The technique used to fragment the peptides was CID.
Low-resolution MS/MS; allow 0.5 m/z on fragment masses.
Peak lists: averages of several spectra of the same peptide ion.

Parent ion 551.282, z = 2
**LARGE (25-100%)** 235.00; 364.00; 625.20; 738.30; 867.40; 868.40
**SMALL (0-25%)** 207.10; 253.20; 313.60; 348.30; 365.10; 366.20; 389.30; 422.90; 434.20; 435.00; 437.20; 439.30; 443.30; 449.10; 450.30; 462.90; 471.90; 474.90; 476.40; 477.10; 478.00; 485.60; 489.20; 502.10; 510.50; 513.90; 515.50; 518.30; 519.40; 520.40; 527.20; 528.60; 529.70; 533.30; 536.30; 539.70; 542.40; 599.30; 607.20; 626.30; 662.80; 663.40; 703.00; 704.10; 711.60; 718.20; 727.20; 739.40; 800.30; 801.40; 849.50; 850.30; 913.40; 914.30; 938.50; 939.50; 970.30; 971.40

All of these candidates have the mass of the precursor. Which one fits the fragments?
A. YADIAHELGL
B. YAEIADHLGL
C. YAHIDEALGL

Pick B, YAEIADHLGL. Matched b and y ions by option: 9 for A, 15 for B and 10 for C.

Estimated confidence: almost certain
Fragment annotation:
y4+ 439.30
y6+ 625.20
y7+ 738.30
y8+ 867.40
y8++ 434.20
y9+ 938.50
b2+ 235.00
b3+ 364.00
b4+ 477.10
b7+ 800.30
b8+ 913.40
b9+ 970.30
b9++ 485.60
y6-H2O+ 607.20
a2+ 207.10
a4+ 449.10
precursor-H2O++ 542.40
b3+ iso1 365.10
b4+ iso1 478.00
y6+ iso1 626.30
y7+ iso1 739.40
b7+ iso1 801.40
y8+ iso1 868.40
b8+ iso1 914.30
y9+ iso1 939.50
b9+ iso1 971.40